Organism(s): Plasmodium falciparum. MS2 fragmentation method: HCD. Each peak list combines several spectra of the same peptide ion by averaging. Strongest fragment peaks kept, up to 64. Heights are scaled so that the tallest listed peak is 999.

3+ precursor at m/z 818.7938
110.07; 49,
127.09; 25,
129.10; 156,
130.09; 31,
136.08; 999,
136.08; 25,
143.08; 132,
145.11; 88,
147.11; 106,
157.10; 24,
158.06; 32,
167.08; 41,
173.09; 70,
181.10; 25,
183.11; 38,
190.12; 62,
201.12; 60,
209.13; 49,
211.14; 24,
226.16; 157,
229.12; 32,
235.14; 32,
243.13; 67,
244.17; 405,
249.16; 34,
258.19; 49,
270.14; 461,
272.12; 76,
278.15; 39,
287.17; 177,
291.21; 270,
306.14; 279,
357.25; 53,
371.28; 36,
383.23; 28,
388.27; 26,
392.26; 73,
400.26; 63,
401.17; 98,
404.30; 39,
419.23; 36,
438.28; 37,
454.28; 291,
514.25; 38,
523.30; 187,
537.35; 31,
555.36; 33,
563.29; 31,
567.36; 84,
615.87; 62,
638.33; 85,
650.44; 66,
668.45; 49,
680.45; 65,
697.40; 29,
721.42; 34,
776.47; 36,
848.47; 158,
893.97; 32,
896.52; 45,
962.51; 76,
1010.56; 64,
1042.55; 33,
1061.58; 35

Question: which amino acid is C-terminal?
K, lysine.

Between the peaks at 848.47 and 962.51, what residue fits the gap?
Gap of 114.04 observed, consistent with residue mass 114.04 for asparagine (N).

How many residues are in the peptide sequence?
19 residues in total.

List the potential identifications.
[+144.1021]-LIPSLPTLNHYVNPLDMTK[+144.1021]
Posterior probability: 0.99
Not ruled out: none

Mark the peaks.
Imm-H: 110.07
Imm-Y: 136.08
intact tag: 145.11
b1: 258.19
y1: 291.21
b2: 371.28
y2: 392.26
y3: 523.30
b4-H2O: 537.35
b4: 555.36
int(PTLNH): 563.29
b10^2: 615.87
y4: 638.33
b5-H2O: 650.44
b5: 668.45
b11^2: 697.40
y6: 848.47
y14^2: 893.97
y7: 962.51
y17^2: 1042.55
y8: 1061.58

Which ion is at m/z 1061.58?
The peak at m/z 1061.58 belongs to y8, i.e. the last 8 residues (VNPLDMTK), charge 1+.

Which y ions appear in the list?
y1, y2, y3, y4, y6, y7, y8, y14 and y17.